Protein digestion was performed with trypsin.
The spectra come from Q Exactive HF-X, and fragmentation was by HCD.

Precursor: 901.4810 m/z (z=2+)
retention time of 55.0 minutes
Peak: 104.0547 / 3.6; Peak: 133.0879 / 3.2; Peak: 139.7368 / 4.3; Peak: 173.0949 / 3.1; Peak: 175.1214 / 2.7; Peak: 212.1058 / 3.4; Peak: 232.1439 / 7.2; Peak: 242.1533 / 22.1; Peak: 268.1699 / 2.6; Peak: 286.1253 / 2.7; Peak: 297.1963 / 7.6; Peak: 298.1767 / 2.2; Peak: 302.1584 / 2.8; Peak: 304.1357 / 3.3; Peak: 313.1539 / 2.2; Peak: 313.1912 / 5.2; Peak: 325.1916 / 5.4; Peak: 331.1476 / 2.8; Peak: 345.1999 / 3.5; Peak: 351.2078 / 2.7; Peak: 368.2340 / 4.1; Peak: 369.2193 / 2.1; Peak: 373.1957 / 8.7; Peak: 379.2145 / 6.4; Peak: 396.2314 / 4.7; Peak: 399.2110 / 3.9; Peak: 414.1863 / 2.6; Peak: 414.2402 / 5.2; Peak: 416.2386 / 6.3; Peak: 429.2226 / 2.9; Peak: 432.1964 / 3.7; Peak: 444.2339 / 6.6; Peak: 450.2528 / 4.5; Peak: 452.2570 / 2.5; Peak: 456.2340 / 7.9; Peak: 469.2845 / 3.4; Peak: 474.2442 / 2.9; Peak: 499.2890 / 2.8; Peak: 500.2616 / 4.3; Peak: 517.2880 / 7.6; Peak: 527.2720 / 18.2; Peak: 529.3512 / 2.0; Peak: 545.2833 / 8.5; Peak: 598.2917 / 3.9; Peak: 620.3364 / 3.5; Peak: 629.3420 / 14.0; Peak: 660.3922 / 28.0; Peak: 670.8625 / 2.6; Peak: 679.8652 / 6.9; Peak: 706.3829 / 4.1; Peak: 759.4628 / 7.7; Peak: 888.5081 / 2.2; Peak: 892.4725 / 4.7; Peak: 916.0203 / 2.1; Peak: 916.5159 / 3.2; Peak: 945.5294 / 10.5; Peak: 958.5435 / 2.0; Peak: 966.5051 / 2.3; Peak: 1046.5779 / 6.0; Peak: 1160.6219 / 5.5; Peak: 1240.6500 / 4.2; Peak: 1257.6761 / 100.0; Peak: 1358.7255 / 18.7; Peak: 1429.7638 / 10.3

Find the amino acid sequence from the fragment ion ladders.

Precursor m/z 901.4810, charge 2+, neutral mass 1800.947 Da.

y ions: C-terminus first, starting mass water plus a proton (19.018):
y1 175.1214: +156.1036 = R
y2 232.1439: +57.0225 = G
y3 379.2145: +147.0706 = F
y4 450.2528: +71.0383 = A
y6 660.3922: +210.1394 = a gap that could be L/I + P
y7 759.4628: +99.0706 = V
y8 888.5081: +129.0453 = E
y9 945.5294: +57.0213 = G
y10 1046.5779: +101.0485 = T
y11 1160.6219: +114.0440 = N
y12 1257.6761: +97.0542 = P
y13 1358.7255: +101.0494 = T
y14 1429.7638: +71.0383 = A
From the final y ion to the whole peptide (MH+): 372.19 = an unread stretch

The b ions, taken from the N-terminus, build up from a proton (1.007):
b ion 242.1533: +241.1460 = a gap that could be L/I + Q
b ion 373.1957: +131.0424 = M
b ion 444.2339: +71.0382 = A
b ion 545.2833: +101.0494 = T

That gives {241.1460}MATPNTGEV{210.1394}AFGR; these steps do not settle the rest.

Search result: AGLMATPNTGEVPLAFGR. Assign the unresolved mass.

241.1460 = AGL (calculated 241.143)
210.1394 = PL (calculated 210.137)
Whole peptide: calculated 1800.919 Da, measured 1800.947.

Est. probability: 0.99
Assigned peaks: 175.1214 is y1, 232.1439 is y2, 379.2145 is y3, 450.2528 is y4, 660.3922 is y6, 759.4628 is y7, 888.5081 is y8, 945.5294 is y9, 1046.5779 is y10, 1160.6219 is y11, 1257.6761 is y12, 629.3420 is y12^2+, 1358.7255 is y13, 679.8652 is y13^2+, 1429.7638 is y14, 242.1533 is b3, 373.1957 is b4, 444.2339 is b5, 545.2833 is b6, 1240.6500 is y12-NH3, 620.3364 is y12-H2O^2+, 670.8625 is y13-H2O^2+, 706.3829 is y14-H2O^2+, 527.2720 is b6-H2O, 345.1999 is a4, 416.2386 is a5, 517.2880 is a6, 892.4725 is parent-H2O^2+, 173.0949 is internal AT, 212.1058 is internal PN, 286.1253 is internal MAT-H2O, 302.1584 is internal GLM, 304.1357 is internal MAT, 313.1539 is internal TPN, 598.2917 is internal PNTGEV, 104.0547 is immonium M